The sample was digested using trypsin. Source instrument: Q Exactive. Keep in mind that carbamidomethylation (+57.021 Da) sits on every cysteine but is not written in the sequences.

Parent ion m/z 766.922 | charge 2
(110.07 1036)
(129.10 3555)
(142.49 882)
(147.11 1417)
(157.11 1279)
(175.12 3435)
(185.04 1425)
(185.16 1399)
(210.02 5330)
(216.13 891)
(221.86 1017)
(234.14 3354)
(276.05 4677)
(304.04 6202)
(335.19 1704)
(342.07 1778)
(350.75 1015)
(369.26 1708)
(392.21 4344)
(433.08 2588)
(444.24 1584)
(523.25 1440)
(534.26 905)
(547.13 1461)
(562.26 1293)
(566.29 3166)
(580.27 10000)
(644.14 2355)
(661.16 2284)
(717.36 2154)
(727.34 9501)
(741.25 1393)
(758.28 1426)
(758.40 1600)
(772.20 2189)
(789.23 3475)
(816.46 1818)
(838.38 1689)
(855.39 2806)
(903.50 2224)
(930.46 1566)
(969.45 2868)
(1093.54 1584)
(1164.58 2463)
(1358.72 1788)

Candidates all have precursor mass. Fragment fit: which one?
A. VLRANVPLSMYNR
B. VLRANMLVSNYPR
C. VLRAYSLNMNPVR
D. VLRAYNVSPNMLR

D

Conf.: 0.99
Peak assignments:
175.12  y1
1164.58  y10
903.50  b8
717.36  y6
816.46  b7
1358.72  b12
369.26  b3
758.40  parent-NH3++
1093.54  y9
930.46  y8
185.16  a2
157.11  y1-H2O